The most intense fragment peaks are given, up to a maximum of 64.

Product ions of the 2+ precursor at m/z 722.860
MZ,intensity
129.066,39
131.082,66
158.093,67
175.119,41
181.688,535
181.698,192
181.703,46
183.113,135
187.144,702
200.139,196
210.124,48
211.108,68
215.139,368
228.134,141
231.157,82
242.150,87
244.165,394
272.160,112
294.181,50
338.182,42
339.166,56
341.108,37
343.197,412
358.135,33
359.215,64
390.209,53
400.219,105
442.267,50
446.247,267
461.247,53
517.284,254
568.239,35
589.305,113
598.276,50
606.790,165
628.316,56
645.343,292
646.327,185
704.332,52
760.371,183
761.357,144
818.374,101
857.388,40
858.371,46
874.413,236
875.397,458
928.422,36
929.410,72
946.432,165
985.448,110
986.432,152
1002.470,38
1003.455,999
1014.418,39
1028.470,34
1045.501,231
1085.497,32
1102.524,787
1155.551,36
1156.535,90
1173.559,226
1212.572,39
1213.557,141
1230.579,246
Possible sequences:
1. TLQVQND(cam)QASQR, 0.60
Peak identities: 175.12 = y1, 390.21 = y3, 461.25 = y4, 589.31 = y5, 761.36 = y6, 875.40 = y7, 1003.46 = y8, 1102.52 = y9, 1230.58 = y10, 215.14 = b2, 343.20 = b3, 442.27 = b4, 158.09 = y1-NH3, 857.39 = y7-H2O, 858.37 = y7-NH3, 985.45 = y8-H2O, 986.43 = y8-NH3, 1085.50 = y9-NH3, 1212.57 = y10-H2O, 1213.56 = y10-NH3, 606.79 = y10-H2O++, 187.14 = a2, 200.14 = int. QV-CO, 228.13 = int. QV, 242.15 = int. LQ

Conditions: Enzymatic digestion was performed using trypsin. The experiment used Orbitrap Exploris 240 as its mass spectrometer.